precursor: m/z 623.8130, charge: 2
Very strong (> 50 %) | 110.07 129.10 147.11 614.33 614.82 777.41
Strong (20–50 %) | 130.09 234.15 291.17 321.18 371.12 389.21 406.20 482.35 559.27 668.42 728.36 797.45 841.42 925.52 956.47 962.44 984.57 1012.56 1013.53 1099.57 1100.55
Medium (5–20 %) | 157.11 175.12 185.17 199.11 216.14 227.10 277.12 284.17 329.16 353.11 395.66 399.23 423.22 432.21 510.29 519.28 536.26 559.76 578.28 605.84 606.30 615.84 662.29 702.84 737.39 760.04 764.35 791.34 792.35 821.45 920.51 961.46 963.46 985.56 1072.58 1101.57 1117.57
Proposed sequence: RGDHYVLN(deam)GSK (confident)
Modifications: deamidation on N8; Elemental formula: C53H83N17O18; Calculated monoisotopic mass: 1245.6102 Da; From protein: Acyl-CoA dehydrogenase (DEACI_1116, A0A8S0VW80); Protein positions: 165-175; Protein's organism: Acididesulfobacillus acetoxydans; Observed mass: 1245.611 Da
Fragment matches: y1 147.11 | y2 234.15 | y3 291.17 | y4 406.20 | y5 519.28 | b3 329.16 | b6 728.36 | b7 841.42 | b8 956.47 | y1-H2O 129.10 | y1-NH3 130.09 | y2-H2O 216.14 | precursor-H2O 2+ 614.82 | immonium H 110.07

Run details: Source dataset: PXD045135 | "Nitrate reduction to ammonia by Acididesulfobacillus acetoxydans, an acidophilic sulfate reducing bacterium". Organism of origin: Acididesulfobacillus acetoxydans. Conditions of this sample: strain: DSM 29876; material: cells; medium: anoxic basal medium with glycerol and yeast extract; time: mid-exponential phase; treatment: nitrate as electron acceptor (20 mM nitrate). Peptides were produced with trypsin as the protease. The mass spectrometer used was Orbitrap Exploris 480, with HCD as the fragmentation method.